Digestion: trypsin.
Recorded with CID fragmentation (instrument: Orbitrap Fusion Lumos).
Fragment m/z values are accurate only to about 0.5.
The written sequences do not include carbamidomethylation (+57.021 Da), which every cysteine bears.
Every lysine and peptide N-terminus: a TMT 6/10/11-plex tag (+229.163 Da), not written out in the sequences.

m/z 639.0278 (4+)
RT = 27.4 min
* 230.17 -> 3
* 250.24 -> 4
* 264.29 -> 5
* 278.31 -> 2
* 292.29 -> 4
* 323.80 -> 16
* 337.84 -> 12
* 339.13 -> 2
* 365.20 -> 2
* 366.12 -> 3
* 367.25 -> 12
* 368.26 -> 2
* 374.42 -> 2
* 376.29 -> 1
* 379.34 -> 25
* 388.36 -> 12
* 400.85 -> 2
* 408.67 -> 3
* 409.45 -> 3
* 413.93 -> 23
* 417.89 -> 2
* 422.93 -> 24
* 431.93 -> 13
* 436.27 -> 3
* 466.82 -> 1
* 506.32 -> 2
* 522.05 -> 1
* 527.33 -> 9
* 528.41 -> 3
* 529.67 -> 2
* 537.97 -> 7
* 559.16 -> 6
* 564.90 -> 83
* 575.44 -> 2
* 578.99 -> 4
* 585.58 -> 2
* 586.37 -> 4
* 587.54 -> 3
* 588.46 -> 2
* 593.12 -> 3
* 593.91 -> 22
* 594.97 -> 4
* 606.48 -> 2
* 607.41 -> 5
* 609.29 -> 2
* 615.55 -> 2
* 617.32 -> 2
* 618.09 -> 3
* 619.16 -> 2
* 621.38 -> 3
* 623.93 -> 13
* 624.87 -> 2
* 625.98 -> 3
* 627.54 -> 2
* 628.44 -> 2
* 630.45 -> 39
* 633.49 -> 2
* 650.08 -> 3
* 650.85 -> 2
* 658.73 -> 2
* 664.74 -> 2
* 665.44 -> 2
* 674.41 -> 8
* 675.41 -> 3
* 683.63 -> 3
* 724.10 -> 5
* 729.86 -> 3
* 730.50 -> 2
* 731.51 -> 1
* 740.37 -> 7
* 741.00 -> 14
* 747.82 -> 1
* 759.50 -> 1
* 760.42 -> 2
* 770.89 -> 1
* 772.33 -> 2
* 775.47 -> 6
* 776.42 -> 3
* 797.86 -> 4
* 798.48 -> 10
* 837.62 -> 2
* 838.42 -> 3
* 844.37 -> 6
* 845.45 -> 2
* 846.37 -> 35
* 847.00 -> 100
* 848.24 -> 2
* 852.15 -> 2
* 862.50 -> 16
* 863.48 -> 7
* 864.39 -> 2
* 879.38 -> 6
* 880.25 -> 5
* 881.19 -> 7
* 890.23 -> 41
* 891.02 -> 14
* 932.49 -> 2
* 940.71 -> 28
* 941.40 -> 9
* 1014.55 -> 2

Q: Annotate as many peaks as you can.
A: 506.32 [y4+], 740.37 [y11++], 797.86 [y12++ +D], 846.37 [y13++ +P], 564.90 [y13+++], 890.23 [y14++ +S], 593.91 [y14+++], 940.71 [y15++ +T], 367.25 [b1+ +H], 527.33 [b2+ +C], 674.41 [b3+ +F], 337.84 [b3++], 775.47 [b4+ +T], 388.36 [b4++], 862.50 [b5+ +S], 431.93 [b5++], 941.40 [b6-H2O+], 368.26 [b1+ isotope], 528.41 [b2+ isotope], 675.41 [b3+ isotope], 776.42 [b4+ isotope], 863.48 [b5+ isotope]

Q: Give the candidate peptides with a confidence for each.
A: HCFTSPDYQQQCHEMAER - near certain, 99%